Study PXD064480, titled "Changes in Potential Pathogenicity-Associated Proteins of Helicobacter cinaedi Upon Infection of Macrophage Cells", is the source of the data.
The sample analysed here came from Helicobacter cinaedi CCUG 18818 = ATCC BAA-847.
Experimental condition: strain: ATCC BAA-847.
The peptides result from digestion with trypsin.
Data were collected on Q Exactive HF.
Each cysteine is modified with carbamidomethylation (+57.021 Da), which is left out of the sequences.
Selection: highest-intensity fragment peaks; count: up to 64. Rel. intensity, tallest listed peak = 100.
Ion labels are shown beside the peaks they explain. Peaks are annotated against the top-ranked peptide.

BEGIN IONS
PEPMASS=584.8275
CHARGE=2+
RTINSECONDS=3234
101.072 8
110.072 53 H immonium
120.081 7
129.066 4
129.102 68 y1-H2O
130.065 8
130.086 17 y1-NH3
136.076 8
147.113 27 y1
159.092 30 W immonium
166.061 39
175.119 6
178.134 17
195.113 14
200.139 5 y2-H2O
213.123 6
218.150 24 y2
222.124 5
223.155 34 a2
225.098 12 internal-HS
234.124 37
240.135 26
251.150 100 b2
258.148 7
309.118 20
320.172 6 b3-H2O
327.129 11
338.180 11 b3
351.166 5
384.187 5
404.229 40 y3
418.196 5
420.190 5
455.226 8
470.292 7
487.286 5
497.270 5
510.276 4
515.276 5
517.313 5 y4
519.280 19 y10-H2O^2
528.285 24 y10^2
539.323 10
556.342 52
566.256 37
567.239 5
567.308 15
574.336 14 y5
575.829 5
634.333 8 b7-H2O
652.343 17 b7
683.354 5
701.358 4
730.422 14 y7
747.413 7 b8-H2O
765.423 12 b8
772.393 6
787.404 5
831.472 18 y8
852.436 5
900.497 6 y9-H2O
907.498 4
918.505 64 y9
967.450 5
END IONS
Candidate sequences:
1. LHSTGVGIWAK | confident, 99%
PTMs: none
Monoisotopic mass: 1167.6400 Da
Error: +0.3 ppm
Bonds covered: 9 of 10
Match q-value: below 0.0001
Organism: Helicobacter cinaedi